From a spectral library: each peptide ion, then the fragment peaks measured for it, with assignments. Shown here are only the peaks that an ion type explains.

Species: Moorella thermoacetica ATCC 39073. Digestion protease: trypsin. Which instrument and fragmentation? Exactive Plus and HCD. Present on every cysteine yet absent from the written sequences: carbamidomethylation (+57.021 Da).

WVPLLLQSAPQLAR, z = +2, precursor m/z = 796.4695
1306.779,0.819 [y12]
1096.646,0.608 [y10]
983.559,1.000 [y9]
870.476,0.940 [y8]
742.420,0.738 [y7]
655.390,0.286 [y6]
653.893,0.542 [y12²⁺]
584.351,0.464 [y5]
437.311,0.219 [int PLLL]
324.227,0.819 [int PLL]
286.152,0.192 [b2]
258.160,0.551 [a2]
246.155,0.213 [y2]
175.119,0.876 [y1]
159.091,0.214 [imm W]
Conf.: 99%

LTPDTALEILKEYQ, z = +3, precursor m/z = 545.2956
922.492,0.114 [y7]
904.469,0.124 [y7-H2O]
793.444,0.171 [y6]
744.395,0.176 [b13²⁺]
680.356,0.914 [y5]
627.298,0.482 [int PDTALE]
599.302,0.378 [b6]
581.289,0.185 [b6-H2O]
567.275,0.575 [y4]
550.248,0.146 [y4-NH3]
498.253,0.415 [int PDTAL]
484.312,0.131 [int EILK]
385.171,0.614 [int PDTA]
356.217,0.146 [int LEI]
314.133,0.467 [int TPD]
310.137,0.197 [y2]
296.125,0.245 [int TPD-H2O]
215.139,0.816 [b2]
197.128,0.163 [b2-H2O]
187.144,1.000 [a2]
147.076,0.653 [y1]
136.075,0.893 [imm Y]
130.050,0.691 [y1-NH3]
129.065,0.136 [y1-H2O]
Conf.: 99%